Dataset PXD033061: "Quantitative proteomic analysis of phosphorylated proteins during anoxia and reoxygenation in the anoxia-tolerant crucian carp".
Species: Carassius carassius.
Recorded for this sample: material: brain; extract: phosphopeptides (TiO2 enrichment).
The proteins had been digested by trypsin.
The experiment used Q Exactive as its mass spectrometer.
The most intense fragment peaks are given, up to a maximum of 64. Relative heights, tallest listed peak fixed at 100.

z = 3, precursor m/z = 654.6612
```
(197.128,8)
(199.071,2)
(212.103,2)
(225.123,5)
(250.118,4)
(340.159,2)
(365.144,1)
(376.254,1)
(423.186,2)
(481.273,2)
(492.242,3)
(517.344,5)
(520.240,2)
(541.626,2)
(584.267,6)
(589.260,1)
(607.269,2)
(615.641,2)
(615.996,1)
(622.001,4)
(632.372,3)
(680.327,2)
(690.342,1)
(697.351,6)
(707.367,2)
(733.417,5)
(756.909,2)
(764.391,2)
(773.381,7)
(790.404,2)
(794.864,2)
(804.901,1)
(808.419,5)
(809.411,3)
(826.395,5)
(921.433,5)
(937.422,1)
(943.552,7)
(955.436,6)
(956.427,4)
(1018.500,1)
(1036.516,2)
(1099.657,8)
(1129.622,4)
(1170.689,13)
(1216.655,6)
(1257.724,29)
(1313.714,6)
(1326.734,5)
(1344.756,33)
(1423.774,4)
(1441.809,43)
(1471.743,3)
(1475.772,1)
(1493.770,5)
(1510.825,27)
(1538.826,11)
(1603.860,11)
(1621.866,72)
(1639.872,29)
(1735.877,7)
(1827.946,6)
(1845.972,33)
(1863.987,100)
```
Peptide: (-17.03)-QLES(+79.97)PSSARPLTDTLRK (confidence 99%)
Mods: cyclisation to pyroglutamate on the N-terminus and phosphorylation on S4
Calculated monoisotopic mass: 1960.9619 Da
Intensity explained: 40%
Bonds covered: 11 of 16
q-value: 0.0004
Protein: Contactin-associated protein 1-like (LOC113046852, A0A6P6JUZ7)
Observed mass: 1960.962 Da
Order not shown by the fragments: Q1-L2, P10-L11, T14-K17
Fragment annotation:
ion	m/z
y4	517.344
y5 +D	632.372
y6 +T	733.417
y8 +PL	943.552
y9 +R	1099.657
y10 +A	1170.689
y11 +S	1257.724
y12 +S	1344.756
y13 +P	1441.809
y14^2+ +S(+79.97)	804.901
b2 +(-17.03)-QL	225.123
y12-H2O	1326.734
y14-H3PO4	1510.825
y15-H3PO4	1639.872
b4-H3PO4	423.186
b5-H3PO4	520.240
b6-H3PO4	607.269
b9-H3PO4	921.433
b10-H3PO4	1018.500
a2	197.128
precursor-H3PO4^3+	622.001